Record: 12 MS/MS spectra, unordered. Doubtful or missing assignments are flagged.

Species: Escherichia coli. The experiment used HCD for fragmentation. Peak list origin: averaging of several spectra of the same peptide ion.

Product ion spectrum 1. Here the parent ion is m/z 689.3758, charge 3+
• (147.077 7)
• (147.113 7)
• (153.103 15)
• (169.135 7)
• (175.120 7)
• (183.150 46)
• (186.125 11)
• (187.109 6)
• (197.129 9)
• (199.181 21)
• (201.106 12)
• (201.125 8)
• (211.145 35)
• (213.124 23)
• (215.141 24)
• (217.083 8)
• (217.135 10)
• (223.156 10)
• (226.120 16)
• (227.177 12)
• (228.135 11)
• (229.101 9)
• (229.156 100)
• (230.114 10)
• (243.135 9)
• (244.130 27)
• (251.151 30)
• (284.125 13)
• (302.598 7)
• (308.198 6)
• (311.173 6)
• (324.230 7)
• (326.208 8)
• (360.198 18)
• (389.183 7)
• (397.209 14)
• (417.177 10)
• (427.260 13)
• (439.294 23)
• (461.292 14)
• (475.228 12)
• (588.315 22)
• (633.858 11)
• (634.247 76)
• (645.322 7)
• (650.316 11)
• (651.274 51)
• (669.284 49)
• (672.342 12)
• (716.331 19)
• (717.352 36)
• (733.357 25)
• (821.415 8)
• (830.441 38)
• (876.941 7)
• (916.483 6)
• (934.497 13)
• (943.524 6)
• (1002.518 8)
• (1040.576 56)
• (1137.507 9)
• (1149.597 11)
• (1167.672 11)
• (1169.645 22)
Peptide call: IIAATIEN(deam)AQPILQ(deam)IDNAR [98%]
Explained intensity: 24%; Residues whose order the peaks leave open: A3-Q10, N17-A18
Labelled peaks:
y1 175.120
a2 199.181
internal AAT-18 226.120
b2 227.177
internal AAT 244.130
internal PIL 324.230
y3 360.198
y4 475.228
y5 588.315
y6 717.352
y7 830.441
y8 943.524
y9 1040.576

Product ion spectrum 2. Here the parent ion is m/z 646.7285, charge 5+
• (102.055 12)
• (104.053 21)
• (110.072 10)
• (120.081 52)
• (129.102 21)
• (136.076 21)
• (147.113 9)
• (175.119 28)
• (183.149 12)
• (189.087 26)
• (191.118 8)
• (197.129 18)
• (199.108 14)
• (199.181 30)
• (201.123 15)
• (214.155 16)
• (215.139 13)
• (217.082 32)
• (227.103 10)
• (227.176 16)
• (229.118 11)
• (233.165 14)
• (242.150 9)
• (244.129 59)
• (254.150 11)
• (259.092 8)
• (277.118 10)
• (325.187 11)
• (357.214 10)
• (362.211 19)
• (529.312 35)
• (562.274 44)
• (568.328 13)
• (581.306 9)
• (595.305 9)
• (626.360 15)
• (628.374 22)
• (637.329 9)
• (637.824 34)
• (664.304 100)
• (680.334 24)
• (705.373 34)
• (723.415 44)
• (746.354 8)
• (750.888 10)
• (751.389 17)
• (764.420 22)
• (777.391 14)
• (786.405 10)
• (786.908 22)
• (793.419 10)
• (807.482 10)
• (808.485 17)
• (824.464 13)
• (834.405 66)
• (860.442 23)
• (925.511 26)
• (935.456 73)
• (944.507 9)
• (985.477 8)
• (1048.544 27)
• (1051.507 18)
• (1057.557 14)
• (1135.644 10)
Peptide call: ILEQC(cam)LNNMPEGPFKADHPLTTPPPKER [90%]
Explained intensity: 32%; Residues whose order the peaks leave open: E3-N8, P10-E11, G12-H18, P19-L20, P25-E27
Labelled peaks:
Imm-E 102.055
Imm-M 104.053
Imm-H 110.072
Imm-F 120.081
y1 175.119
a2 199.181
b2 227.176
y6^2+ 362.211
y4 529.312
y10^2+ 568.328
y5 626.360
y19^3+ 705.373
y6 723.415
y7 824.464
y8 925.511
y17^2+ 944.507
b8 985.477
y19-18^2+ 1048.544
y19^2+ 1057.557
y10 1135.644

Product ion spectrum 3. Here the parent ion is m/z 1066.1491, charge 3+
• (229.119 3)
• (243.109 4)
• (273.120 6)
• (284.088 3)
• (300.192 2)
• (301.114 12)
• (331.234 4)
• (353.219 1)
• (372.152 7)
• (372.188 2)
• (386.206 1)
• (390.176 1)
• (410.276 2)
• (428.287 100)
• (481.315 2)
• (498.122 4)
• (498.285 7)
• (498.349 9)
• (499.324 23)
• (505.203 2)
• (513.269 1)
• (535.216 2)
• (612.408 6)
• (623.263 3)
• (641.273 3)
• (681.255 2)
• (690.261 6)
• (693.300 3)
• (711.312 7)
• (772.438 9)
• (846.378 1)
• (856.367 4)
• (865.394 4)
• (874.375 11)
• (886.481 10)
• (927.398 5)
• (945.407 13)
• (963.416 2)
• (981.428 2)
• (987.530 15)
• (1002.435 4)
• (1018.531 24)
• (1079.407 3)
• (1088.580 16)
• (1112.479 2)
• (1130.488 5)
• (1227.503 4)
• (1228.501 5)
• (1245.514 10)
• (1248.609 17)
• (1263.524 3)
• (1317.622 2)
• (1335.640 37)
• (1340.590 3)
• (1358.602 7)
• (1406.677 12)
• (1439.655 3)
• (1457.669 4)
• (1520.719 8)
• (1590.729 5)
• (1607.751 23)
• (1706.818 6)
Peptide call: KGAN(deam)FDKYAGQDIVS(ph)N(deam)ASC(cam)TTNC(cam)LAPLAK [65%] or KGAN(deam)FDKY(ph)AGQDIVSN(deam)ASC(cam)TTNC(cam)LAPLAK [15%] or KGAN(deam)FDKYAGQDIVSN(deam)AS(ph)C(cam)TTNC(cam)LAPLAK [10%]
Localization is not certain.
Labelled peaks (best match):
internal DI 229.119
internal GQD 301.114
y3 331.234
internal APLA 353.219
internal AGQD 372.152
b4 372.188
y4-18 410.276
y4 428.287
y5 499.324
y6 612.408
y7 772.438
y8 886.481
y9 987.530
y10 1088.580
y11 1248.609
y12-18 1317.622
y12 1335.640
y13 1406.677
y15-98 1590.729

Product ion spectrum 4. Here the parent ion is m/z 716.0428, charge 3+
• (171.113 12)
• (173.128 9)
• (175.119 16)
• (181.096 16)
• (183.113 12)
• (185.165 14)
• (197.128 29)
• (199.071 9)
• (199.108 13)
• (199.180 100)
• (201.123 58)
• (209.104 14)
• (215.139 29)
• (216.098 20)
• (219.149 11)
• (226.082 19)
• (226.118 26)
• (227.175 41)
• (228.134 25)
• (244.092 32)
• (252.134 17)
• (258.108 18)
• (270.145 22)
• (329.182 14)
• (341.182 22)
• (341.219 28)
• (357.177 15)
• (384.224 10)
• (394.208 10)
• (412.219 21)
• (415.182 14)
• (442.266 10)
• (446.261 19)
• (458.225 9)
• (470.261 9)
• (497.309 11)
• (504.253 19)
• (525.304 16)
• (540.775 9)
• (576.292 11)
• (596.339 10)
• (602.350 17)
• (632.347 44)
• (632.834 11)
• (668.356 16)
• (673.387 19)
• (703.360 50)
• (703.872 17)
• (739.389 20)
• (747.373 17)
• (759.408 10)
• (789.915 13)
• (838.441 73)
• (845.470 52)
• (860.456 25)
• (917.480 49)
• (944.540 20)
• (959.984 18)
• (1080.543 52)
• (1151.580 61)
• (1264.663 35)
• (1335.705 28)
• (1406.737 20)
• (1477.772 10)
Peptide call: IIN(deam)EPTAAALAYGLDKGTGNR [99%]
Explained intensity: 57%; Residues whose order the peaks leave open: N3-E4, G17-N20
Labelled peaks:
internal GL 171.113
y1 175.119
internal PT-18 181.096
internal PT 199.108
a2 199.180
internal GTG 216.098
b2 227.175
internal PTA-18 252.134
internal PTA 270.145
internal PTAA 341.182
internal PTAAA 412.219
y5 504.253
internal PTAAAL 525.304
y10^2+ 540.775
y11^2+ 576.292
y6 632.347
y12^2+ 632.834
y13^2+ 668.356
y14^2+ 703.872
y15^2+ 739.389
y7 747.373
y16^2+ 789.915
y17^2+ 838.441
y8 860.456
y9 917.480
y10 1080.543
y11 1151.580
y12 1264.663
y13 1335.705
y14 1406.737
y15 1477.772

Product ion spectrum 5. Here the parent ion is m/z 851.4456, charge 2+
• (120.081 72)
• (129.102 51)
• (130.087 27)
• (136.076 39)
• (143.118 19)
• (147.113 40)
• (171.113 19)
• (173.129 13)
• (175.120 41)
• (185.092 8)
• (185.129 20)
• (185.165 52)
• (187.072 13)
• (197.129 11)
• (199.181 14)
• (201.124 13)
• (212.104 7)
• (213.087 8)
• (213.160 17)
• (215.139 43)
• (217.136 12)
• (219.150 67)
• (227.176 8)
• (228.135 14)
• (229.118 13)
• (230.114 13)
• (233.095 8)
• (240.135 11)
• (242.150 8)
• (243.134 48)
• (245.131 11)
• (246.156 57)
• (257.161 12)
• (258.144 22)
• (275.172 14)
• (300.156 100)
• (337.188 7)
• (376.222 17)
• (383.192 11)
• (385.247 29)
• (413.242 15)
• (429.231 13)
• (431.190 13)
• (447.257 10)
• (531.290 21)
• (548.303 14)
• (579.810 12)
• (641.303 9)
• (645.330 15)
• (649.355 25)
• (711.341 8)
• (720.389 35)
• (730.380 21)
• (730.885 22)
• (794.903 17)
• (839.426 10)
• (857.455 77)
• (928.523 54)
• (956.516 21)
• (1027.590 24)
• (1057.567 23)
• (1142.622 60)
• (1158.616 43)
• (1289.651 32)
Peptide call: IEGLMTTVHATTATQK [99%]
Explained intensity: 59%; Residues whose order the peaks leave open: none
Labelled peaks:
y1-18 129.102
y1-17 130.087
internal GL-28 143.118
y1 147.113
internal GL 171.113
internal TV-28 173.129
internal EG 187.072
internal TV 201.124
internal TQ-18 212.104
a2 215.139
internal LM-28 217.136
internal TQ 230.114
internal MT 233.095
b2 243.134
internal LM 245.131
y2-18 257.161
y2-17 258.144
y2 275.172
b3 300.156
y3 376.222
a4 385.247
b4 413.242
y8^2+ 429.231
internal EGLM 431.190
y4 447.257
y5 548.303
y11^2+ 579.810
b6 645.330
y6 649.355
y7 720.389
y14^2+ 730.380
y14^2+ iso1 730.885
y15^2+ 794.903
y8 857.455
y9 956.516
y10 1057.567
y11 1158.616
y12 1289.651

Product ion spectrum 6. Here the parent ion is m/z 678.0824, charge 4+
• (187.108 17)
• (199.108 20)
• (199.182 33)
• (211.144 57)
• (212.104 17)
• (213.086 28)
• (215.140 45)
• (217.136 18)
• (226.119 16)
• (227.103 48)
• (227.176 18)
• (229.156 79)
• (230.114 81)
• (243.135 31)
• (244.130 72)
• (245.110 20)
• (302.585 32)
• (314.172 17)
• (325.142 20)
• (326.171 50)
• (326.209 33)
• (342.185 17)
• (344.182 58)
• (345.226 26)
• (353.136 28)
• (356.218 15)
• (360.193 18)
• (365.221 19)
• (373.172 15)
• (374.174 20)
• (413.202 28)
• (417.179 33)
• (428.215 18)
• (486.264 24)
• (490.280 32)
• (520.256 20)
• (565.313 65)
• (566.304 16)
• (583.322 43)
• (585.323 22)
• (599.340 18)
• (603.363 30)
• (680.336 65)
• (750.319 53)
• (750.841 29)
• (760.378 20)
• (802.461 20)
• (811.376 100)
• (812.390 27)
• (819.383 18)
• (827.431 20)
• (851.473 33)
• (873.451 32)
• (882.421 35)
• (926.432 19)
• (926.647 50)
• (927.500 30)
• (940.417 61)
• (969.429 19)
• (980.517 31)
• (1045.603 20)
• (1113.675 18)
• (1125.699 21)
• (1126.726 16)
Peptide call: ILASDVVSPLDVPGFDN(deam)SAMDGYAVR [90%]
Explained intensity: 23%; Residues whose order the peaks leave open: A3-V6, V7-V12, P13-N17, G22-Y23, A24-R26
Labelled peaks:
a2 199.182
b2 227.176
y3 345.226
y4-18 490.280
y5 565.313
b6 599.340
y6 680.336
y14^2+ 750.841
y7 811.376
y7 iso1 812.390
y8 882.421
y9 969.429

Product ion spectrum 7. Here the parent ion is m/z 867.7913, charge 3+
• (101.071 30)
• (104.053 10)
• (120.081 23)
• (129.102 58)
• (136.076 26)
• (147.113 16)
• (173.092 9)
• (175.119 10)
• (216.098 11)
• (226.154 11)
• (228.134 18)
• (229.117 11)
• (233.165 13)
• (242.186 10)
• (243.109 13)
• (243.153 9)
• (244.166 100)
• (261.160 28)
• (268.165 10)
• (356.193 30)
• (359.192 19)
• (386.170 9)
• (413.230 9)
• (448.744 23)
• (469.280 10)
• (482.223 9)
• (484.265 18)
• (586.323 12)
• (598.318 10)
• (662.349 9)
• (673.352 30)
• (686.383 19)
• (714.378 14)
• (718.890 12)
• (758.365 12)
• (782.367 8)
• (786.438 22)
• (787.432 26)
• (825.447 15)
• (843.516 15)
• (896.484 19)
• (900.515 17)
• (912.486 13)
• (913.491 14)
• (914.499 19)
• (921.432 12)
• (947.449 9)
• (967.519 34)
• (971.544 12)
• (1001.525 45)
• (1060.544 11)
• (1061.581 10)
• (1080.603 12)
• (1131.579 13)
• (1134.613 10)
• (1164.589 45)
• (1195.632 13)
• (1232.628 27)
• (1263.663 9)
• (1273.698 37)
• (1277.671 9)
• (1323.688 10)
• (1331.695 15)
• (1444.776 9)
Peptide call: INQLLN(deam)ESLMLVTALNTHIGYDK [99%]
Explained intensity: 25%; Residues whose order the peaks leave open: I1-N2, L5-M10, N16-I19, G20-D22
Labelled peaks:
Imm-Q 101.071
Imm-M 104.053
y1-18 129.102
Imm-Y 136.076
y1 147.113
b2 228.134
b3 356.193
b4 469.280
y4 482.223
y8 947.449
y9 1060.544
y10 1131.579
y11 1232.628
y12 1331.695
y13 1444.776

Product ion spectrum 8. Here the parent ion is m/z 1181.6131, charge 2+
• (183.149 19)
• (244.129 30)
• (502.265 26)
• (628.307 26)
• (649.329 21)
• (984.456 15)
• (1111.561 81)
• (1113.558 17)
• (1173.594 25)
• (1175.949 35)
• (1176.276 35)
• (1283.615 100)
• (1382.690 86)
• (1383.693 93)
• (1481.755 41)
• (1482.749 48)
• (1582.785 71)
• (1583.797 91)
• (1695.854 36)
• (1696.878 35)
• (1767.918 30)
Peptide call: IFSFTALTVVGDGNGRVGFGYGK [90%]
Explained intensity: 76%; Residues whose order the peaks leave open: I1-A6, G11-D12, G13-V17, G18-K23
Labelled peaks:
y6 628.307
b6-18 649.329
y11 1111.561
y13 1283.615
y14 1382.690
y14 iso1 1383.693
y15 1481.755
y15 iso1 1482.749
y16 1582.785
y16 iso1 1583.797
y17 1695.854
y17 iso1 1696.878

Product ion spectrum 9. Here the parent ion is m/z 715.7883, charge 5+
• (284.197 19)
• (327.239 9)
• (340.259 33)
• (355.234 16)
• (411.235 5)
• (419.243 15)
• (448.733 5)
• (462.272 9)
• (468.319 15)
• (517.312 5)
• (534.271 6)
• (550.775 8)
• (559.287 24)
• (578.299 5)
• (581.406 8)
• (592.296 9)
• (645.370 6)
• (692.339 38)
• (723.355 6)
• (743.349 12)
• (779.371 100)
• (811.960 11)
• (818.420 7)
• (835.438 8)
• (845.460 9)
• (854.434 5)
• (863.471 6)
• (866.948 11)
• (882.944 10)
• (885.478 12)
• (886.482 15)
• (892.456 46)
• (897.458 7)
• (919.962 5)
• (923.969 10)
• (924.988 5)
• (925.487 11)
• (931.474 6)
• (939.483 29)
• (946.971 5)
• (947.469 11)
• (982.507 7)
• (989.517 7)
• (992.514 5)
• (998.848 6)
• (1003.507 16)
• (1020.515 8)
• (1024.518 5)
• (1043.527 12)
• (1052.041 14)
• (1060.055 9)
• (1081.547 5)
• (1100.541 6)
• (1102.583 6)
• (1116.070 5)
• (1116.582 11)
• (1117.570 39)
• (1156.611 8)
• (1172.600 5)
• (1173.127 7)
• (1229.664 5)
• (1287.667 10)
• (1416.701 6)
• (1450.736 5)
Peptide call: IILLGAPGAGKGTQAQFIMEKYGIPQISTGDMLR [90%]
Explained intensity: 53%; Residues whose order the peaks leave open: L4-A6, P7-I18, E20-K21, T29-G30, M32-R34
Labelled peaks:
internal LLG 284.197
b3 340.259
internal LLGA 355.234
internal PGAGK 411.235
y3 419.243
internal KYGI 462.272
y4 534.271
y10-17^2+ 550.775
y10^2+ 559.287
b6 581.406
y6 692.339
y7 779.371
y15^2+ 854.434
y8 892.456
y16^2+ 919.962
y28^3+ 998.848
y9 1020.515
y10-17 1100.541
y10 1117.570
b23^2+ 1173.127
y12 1287.667
y13 1450.736

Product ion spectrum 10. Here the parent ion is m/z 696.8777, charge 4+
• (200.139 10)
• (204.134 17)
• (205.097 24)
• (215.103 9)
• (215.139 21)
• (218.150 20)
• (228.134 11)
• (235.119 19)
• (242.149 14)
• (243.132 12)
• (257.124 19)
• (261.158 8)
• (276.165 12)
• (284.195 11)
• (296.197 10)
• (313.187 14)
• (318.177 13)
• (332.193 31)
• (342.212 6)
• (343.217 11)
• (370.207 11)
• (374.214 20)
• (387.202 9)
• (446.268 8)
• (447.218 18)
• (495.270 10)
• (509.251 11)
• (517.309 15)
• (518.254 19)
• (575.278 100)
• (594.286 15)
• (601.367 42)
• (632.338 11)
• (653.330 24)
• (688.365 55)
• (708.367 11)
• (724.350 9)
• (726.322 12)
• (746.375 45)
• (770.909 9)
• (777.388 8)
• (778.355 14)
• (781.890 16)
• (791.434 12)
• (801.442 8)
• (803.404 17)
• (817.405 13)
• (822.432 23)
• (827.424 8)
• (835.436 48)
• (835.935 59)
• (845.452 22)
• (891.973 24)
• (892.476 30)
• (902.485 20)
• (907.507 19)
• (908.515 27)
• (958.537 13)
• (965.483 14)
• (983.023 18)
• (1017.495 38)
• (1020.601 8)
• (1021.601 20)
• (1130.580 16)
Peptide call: IQALHEVSLHIN(deam)QGEIVTLIGAN(deam)GAGK [99%]
Explained intensity: 33%; Residues whose order the peaks leave open: I1-Q2, L4-V7, S8-E15, G24-A25, G26-K27
Labelled peaks:
y2 204.134
b2 242.149
internal LIG 284.195
b3 313.187
y4 332.193
y5 447.218
y6 518.254
y7 575.278
y8 688.365
b7 791.434
y9 801.442
b15-17^2+ 827.424
b15^2+ 835.935
b16^2+ 892.476
y10 902.485

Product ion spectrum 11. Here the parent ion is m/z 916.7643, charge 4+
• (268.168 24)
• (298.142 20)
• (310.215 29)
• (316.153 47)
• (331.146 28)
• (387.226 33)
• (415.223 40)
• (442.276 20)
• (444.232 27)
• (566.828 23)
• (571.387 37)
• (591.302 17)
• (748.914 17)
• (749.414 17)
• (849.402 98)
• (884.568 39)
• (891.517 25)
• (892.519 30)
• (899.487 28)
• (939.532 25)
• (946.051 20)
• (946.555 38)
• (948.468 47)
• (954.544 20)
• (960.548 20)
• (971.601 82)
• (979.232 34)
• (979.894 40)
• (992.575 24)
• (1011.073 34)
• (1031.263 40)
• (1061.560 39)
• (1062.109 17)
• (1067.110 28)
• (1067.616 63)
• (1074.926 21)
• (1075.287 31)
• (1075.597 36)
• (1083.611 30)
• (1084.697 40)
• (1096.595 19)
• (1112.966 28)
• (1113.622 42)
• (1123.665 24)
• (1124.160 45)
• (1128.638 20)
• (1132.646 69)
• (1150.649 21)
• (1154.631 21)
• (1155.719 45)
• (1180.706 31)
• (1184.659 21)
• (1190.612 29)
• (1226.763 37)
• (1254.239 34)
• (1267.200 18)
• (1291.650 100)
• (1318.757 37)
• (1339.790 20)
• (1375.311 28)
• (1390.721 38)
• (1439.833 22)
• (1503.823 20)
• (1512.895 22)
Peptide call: ITLNMGVGEAIADKKLLDNAAADLAAISGQKPLITK [90%]
Explained intensity: 31%; Residues whose order the peaks leave open: I1-T2, G6-V7, I11-K15, L16-D18, N19-L24, G29-K31, P32-K36
Labelled peaks:
b3-18 310.215
b4 442.276
y5 571.387
y8 884.568
y18^2+ 891.517
y9 971.601
y29^3+ 979.232
y31^3+ 1031.263
b21-17^2+ 1061.560
y21^2+ 1062.109
y32^3+ 1074.926
y10 1084.697
b22-18^2+ 1096.595
y33^3+ 1112.966
y34^3+ 1150.649
b23-17^2+ 1154.631
y11 1155.719
y12 1226.763
y26^2+ 1339.790
y27^2+ 1375.311
y28^2+ 1439.833

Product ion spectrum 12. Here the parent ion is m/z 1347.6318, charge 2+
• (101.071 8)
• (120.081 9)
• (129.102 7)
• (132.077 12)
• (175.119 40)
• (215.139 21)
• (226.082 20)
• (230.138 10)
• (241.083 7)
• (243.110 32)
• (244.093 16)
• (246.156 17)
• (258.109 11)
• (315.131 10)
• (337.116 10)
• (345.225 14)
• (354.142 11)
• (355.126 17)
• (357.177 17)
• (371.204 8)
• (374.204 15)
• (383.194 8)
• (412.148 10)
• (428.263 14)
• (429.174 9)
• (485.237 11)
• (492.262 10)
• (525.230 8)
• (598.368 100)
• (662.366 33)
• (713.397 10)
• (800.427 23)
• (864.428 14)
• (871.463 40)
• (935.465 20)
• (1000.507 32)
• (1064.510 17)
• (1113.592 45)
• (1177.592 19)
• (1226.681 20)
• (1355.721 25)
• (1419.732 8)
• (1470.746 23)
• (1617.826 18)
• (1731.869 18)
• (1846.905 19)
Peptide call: IENQEGLN(deam)NFDEILEASDGIM(ox)VAR [55%] or IENQEGLNN(deam)FDEILEASDGIM(ox)VAR [40%]
Localization is not certain.
Labelled peaks (best match):
Imm-Q 101.071
Imm-F 120.081
y1 175.119
a2 215.139
y2 246.156
internal QEG 315.131
y3 345.225
b3 357.177
y4-64 428.263
internal NQEG 429.174
b4 485.237
y4 492.262
y6-64 598.368
y6 662.366
y7-64 713.397
y8-64 800.427
y8 864.428
y9-64 871.463
y9 935.465
y10-64 1000.507
y10 1064.510
y11-64 1113.592
y11 1177.592
y12-64 1226.681
y13-64 1355.721
y13 1419.732
y14-64 1470.746
y15-64 1617.826
y16-64 1731.869
y17-64 1846.905